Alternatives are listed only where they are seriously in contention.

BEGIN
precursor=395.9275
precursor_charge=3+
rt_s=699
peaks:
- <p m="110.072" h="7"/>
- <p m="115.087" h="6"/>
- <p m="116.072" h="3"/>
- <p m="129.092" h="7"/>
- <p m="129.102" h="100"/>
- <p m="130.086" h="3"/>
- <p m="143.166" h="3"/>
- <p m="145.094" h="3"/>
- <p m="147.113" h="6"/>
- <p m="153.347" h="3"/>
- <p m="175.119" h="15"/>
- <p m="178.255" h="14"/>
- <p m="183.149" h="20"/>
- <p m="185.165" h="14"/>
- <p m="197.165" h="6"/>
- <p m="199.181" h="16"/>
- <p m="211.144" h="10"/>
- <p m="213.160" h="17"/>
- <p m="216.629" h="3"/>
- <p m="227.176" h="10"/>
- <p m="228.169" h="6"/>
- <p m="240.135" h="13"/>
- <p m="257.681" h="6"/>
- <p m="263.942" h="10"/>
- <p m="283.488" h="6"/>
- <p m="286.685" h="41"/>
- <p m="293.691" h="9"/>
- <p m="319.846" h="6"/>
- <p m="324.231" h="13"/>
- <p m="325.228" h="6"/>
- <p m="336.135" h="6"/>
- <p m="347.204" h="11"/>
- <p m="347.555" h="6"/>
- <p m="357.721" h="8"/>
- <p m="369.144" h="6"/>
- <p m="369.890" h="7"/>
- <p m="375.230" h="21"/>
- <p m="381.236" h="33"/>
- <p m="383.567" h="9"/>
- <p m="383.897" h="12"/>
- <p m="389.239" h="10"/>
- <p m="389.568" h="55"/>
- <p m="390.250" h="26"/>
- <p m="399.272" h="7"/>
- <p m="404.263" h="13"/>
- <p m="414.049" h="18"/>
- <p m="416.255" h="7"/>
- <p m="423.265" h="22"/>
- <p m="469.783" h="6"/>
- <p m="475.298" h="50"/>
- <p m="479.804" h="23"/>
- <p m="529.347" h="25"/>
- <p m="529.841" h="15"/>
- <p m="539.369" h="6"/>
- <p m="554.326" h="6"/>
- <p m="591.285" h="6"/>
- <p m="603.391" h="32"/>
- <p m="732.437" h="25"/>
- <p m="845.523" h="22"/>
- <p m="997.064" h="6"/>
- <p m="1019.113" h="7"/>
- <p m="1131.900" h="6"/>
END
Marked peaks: 147.113 = y1+ +K; 404.263 = y3+ +TR; 475.298 = y4+ +A; 603.391 = y5+ +K; 732.437 = y6+ +E; 845.523 = y7+ +L; 423.265 = y7++; 479.804 = y8++ +L; 529.347 = y9++ +V; 228.169 = b2+ +KV; 129.102 = y1-H2O+; 130.086 = y1-NH3+; 293.691 = y5-NH3++; 357.721 = y6-H2O++; 211.144 = b2-NH3+; 324.231 = b3-NH3+; 390.250 = precursor-NH3+++
Likeliest peptide: KVLLEKATRK
Probability: 99%
Mods: none
Formula: C53H100N16O14
Calculated monoisotopic mass: 1184.7605 Da
Intensity explained: 44%
Bonds covered: 8 of 9
From protein: Calcyclin-binding protein (CACYBP, Q9HB71)
Residues: 14-23
Taxon: Homo sapiens
Neutral mass: 1184.761 Da
Residues the ladder does not order: T8-R9

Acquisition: Taxonomy: Homo sapiens. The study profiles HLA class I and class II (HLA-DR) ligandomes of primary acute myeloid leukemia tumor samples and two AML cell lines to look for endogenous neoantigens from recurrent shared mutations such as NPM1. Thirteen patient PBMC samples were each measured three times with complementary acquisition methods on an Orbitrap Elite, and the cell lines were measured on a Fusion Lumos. Sample conditions: clinical group: acute myeloid leukemia; extract: HLA-bound peptides (immunoprecipitation). The workflow contained no protease digestion step. Precursor fragmentation: HCD.